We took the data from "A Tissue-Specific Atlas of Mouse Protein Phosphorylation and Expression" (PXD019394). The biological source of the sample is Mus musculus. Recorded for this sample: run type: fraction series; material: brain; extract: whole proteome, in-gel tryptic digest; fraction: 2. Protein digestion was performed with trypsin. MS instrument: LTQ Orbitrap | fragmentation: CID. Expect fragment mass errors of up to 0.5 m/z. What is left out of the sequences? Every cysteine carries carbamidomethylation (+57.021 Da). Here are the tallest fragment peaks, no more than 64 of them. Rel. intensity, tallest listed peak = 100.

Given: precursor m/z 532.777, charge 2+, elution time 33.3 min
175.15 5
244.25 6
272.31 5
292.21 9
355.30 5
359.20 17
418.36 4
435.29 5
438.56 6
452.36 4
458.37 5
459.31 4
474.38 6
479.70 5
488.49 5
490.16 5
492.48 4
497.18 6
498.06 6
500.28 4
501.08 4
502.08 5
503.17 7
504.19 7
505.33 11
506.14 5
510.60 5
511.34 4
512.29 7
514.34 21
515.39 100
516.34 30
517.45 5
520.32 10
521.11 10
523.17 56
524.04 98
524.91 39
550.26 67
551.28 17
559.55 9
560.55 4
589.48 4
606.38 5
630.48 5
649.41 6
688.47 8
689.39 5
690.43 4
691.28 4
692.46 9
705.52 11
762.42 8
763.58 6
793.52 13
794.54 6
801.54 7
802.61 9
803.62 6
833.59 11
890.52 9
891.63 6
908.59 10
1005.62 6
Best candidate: RDYDVLAGR (prob. 0.99)
Monoisotopic mass: 1063.5411 Da; Order not fixed by the main ion series: none
Explained peaks:
* 515.39 = y5+
* 524.04 = precursor-H2O++
* 550.26 = b4+
* 516.34 = y5+ iso1
* 551.28 = b4+ iso1
* 793.52 = y7+
* 833.59 = b7+
* 908.59 = y8+
* 890.52 = b8+
* 762.42 = b6+
* 649.41 = b5+
* 891.63 = b8+ iso1
* 244.25 = a2+
* 794.54 = y7+ iso1
* 175.15 = y1+
* 630.48 = y6+
* 435.29 = b3+
* 272.31 = b2+
* 418.36 = b3-NH3+